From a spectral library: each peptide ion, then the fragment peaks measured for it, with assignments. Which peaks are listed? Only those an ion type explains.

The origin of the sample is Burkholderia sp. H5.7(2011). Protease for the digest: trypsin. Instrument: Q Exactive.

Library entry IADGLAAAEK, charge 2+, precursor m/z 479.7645
<p m="84.045" h="4"/> imm(E-H2O);
<p m="84.081" h="10"/> imm(K-NH3);
<p m="86.097" h="100"/> imm(L/I);
<p m="102.055" h="3"/> imm(E);
<p m="115.087" h="3"/> int(AA-CO);
<p m="129.102" h="13"/> y1-H2O;
<p m="130.086" h="3"/> y1-NH3;
<p m="143.081" h="3"/> int(AA);
<p m="147.113" h="6"/> y1;
<p m="157.133" h="26"/> a2;
<p m="185.128" h="17"/> b2;
<p m="214.119" h="1"/> int(AAA);
<p m="242.149" h="3"/> int(GLA);
<p m="258.146" h="2"/> y2-H2O;
<p m="276.156" h="3"/> y2;
<p m="286.140" h="3"/> int(DGL);
<p m="300.155" h="2"/> b3;
<p m="329.182" h="1"/> y3-H2O;
<p m="347.192" h="6"/> y3;
<p m="357.177" h="3"/> b4;
<p m="400.219" h="1"/> y4-H2O;
<p m="418.231" h="6"/> y4;
<p m="489.266" h="9"/> y5;
<p m="585.327" h="3"/> y6-NH3;
<p m="602.353" h="2"/> y6;
<p m="659.370" h="10"/> y7;
<p m="774.398" h="26"/> y8;
<p m="845.435" h="21"/> y9
Est. probability: 99%

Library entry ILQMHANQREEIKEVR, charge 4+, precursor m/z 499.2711
<p m="175.119" h="51"/> y1;
<p m="199.180" h="87"/> a2;
<p m="227.175" h="23"/> b2;
<p m="274.187" h="65"/> y2;
<p m="403.230" h="16"/> y3;
<p m="503.601" h="64"/> y12^3+;
<p m="547.283" h="34"/> y13^3+;
<p m="589.971" h="16"/> y14^3+;
<p m="590.304" h="23"/> y14^3+ isotope;
<p m="593.832" h="12"/> y9^2+;
<p m="627.665" h="90"/> y15^3+;
<p m="650.853" h="30"/> y10^2+;
<p m="686.372" h="100"/> y11^2+;
<p m="754.899" h="92"/> y12^2+;
<p m="756.433" h="40"/> y6-NH3;
<p m="820.419" h="70"/> y13^2+
Est. probability: 99%

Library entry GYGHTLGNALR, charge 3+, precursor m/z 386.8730
<p m="86.097" h="100"/> imm(L/I);
<p m="87.055" h="3"/> imm(N);
<p m="110.071" h="22"/> imm(H);
<p m="112.087" h="5"/> imm(R-NH3);
<p m="136.075" h="92"/> imm(Y);
<p m="157.134" h="13"/> int(AL-CO);
<p m="158.092" h="4"/> y1-NH3;
<p m="167.093" h="18"/> int(GH-CO);
<p m="175.118" h="55"/> y1;
<p m="185.128" h="12"/> int(AL);
<p m="187.143" h="5"/> int(TL-CO);
<p m="193.097" h="73"/> a2;
<p m="195.087" h="41"/> int(GH);
<p m="203.084" h="17"/> b2-H2O;
<p m="215.138" h="4"/> int(TL);
<p m="278.125" h="6"/> int(GHT-H2O);
<p m="288.203" h="17"/> y2;
<p m="296.134" h="16"/> int(GHT);
<p m="359.240" h="24"/> y3;
<p m="460.756" h="17"/> y9-H2O^2+;
<p m="461.249" h="13"/> y9-NH3^2+;
<p m="469.762" h="5"/> y9^2+;
<p m="473.283" h="13"/> y4;
<p m="530.303" h="37"/> y5;
<p m="643.383" h="25"/> y6;
<p m="686.328" h="5"/> b7;
<p m="727.407" h="7"/> y7-NH3;
<p m="744.437" h="29"/> y7
Est. probability: 99%

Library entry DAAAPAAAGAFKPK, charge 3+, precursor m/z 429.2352
<p m="115.087" h="13"/> int(AA-CO);
<p m="120.081" h="11"/> imm(F);
<p m="129.102" h="61"/> y1-H2O;
<p m="130.086" h="14"/> y1-NH3;
<p m="141.102" h="39"/> int(AP-CO);
<p m="143.081" h="12"/> int(AA);
<p m="147.113" h="29"/> y1;
<p m="159.076" h="100"/> a2;
<p m="169.097" h="47"/> int(AP);
<p m="187.071" h="74"/> b2;
<p m="200.103" h="5"/> int(AAG);
<p m="226.154" h="10"/> y2-H2O;
<p m="240.097" h="3"/> b3-H2O;
<p m="240.134" h="37"/> int(AAP);
<p m="244.165" h="27"/> y2;
<p m="258.108" h="44"/> b3;
<p m="271.140" h="6"/> int(AAAG);
<p m="276.170" h="12"/> int(FK);
<p m="311.171" h="17"/> int(AAAP);
<p m="329.145" h="8"/> b4;
<p m="347.170" h="5"/> int(AGAF);
<p m="372.262" h="9"/> y3;
<p m="439.229" h="5"/> int(PAAAGA);
<p m="479.281" h="21"/> y10^2+;
<p m="519.327" h="5"/> y4;
<p m="647.387" h="21"/> y6;
<p m="718.422" h="16"/> y7;
<p m="789.465" h="18"/> y8;
<p m="860.491" h="9"/> y9
Est. probability: 99%